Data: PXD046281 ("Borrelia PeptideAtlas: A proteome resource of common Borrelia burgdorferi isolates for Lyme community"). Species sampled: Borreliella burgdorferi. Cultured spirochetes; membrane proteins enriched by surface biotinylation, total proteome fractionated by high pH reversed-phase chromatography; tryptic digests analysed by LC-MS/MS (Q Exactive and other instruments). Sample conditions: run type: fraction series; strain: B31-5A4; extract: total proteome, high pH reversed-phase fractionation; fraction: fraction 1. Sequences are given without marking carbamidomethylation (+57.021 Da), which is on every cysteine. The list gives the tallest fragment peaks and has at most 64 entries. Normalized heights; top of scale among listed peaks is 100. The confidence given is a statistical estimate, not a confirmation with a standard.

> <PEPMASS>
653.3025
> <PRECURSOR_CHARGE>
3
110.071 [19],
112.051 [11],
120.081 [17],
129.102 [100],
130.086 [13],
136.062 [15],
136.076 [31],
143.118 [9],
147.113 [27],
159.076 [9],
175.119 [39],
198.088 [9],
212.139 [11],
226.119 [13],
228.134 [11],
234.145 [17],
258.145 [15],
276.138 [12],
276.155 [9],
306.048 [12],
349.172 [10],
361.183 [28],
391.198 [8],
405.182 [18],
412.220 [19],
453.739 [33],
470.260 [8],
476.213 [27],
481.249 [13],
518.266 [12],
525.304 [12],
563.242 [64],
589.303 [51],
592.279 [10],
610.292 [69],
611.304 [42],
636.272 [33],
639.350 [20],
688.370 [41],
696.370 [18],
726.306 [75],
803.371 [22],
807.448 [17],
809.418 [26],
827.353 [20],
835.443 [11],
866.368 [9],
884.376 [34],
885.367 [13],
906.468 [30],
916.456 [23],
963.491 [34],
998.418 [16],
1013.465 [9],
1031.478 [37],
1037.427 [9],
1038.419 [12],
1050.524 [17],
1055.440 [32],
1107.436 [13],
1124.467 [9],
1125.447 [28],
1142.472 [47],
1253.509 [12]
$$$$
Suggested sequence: M(ox)KELAVQSGNGTYSDADR (99%)
Modifications: oxidation on M1
Monoisotopic mass: 1956.8847 Da
Error: +0.5 ppm
Bonds covered: 15 of 17
Observed mass: 1956.886 Da
Residues whose order the peaks leave open: M1-K2, A16-D17
Peak identities: 136.076 (imm. Y), 159.076 (GT internal), 175.119 (y1), 212.139 (b2-CH4SO), 228.134 (VQ internal), 258.145 (KE internal), 276.138 (b2), 361.183 (y3), 405.182 (b3), 476.213 (y4), 518.266 (b4), 525.304 (b5-CH4SO), 563.242 (y5), 589.303 (b5), 688.370 (b6), 726.306 (y6), 827.353 (y7), 866.368 (y8-H2O), 884.376 (y8), 885.367 (y8 iso1), 998.418 (y9), 1037.427 (y10-H2O), 1038.419 (y10-NH3), 1055.440 (y10), 1124.467 (y11-H2O), 1125.447 (y11-NH3), 1142.472 (y11), 1253.509 (y12-NH3)